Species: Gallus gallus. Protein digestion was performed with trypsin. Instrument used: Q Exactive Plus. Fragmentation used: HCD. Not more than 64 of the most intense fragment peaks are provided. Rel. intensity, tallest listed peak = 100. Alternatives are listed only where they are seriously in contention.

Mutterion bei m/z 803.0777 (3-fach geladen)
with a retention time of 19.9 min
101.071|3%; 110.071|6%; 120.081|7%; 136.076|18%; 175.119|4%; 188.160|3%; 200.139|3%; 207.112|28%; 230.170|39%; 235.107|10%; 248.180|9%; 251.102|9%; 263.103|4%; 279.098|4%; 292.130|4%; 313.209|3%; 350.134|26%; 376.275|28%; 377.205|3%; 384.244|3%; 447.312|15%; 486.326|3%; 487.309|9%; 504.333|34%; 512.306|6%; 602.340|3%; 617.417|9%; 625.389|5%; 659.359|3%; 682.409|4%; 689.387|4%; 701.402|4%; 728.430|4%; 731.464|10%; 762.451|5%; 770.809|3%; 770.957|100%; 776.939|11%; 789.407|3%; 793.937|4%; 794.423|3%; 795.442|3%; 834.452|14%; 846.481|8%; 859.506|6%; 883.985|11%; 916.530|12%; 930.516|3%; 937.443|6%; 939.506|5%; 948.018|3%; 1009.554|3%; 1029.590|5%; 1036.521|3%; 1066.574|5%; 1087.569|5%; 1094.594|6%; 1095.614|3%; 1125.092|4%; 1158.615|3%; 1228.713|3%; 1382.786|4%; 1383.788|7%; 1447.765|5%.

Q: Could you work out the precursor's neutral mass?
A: Subtract 1.00728 from the m/z and multiply the result by 3: 2406.211 Da.

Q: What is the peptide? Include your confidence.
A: SFDYQVDK[TMT6plex]EGYDNIQK[TMT6plex]
Assignment confidence: 99%

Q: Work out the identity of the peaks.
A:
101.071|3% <imm. Q>; 110.071|6% <?>; 120.081|7% <imm. F>; 136.076|18% <imm. Y>; 175.119|4% <?>; 188.160|3% <?>; 200.139|3% <?>; 207.112|28% <a2>; 230.170|39% <whole tag>; 235.107|10% <b2>; 248.180|9% <?>; 251.102|9% <internal DY-CO>; 263.103|4% <internal FD>; 279.098|4% <internal DY>; 292.130|4% <internal YQ>; 313.209|3% <?>; 350.134|26% <b3>; 376.275|28% <y1>; 377.205|3% <?>; 384.244|3% <?>; 447.312|15% <?>; 486.326|3% <y2-H2O>; 487.309|9% <y2-NH3>; 504.333|34% <y2>; 512.306|6% <?>; 602.340|3% <?>; 617.417|9% <y3>; 625.389|5% <?>; 659.359|3% <internal DK[TMT6plex]EG>; 682.409|4% <?>; 689.387|4% <?>; 701.402|4% <internal VDK[TMT6plex]E>; 728.430|4% <?>; 731.464|10% <y4>; 762.451|5% <?>; 770.809|3% <?>; 770.957|100% <?>; 776.939|11% <y9^2+>; 789.407|3% <?>; 793.937|4% <?>; 794.423|3% <?>; 795.442|3% <?>; 834.452|14% <y10^2+>; 846.481|8% <y5>; 859.506|6% <?>; 883.985|11% <y11^2+>; 916.530|12% <?>; 930.516|3% <?>; 937.443|6% <?>; 939.506|5% <y12-NH3^2+>; 948.018|3% <y12^2+>; 1009.554|3% <y6>; 1029.590|5% <?>; 1036.521|3% <?>; 1066.574|5% <y7>; 1087.569|5% <?>; 1094.594|6% <?>; 1095.614|3% <?>; 1125.092|4% <?>; 1158.615|3% <?>; 1228.713|3% <?>; 1382.786|4% <?>; 1383.788|7% <?>; 1447.765|5% <?>.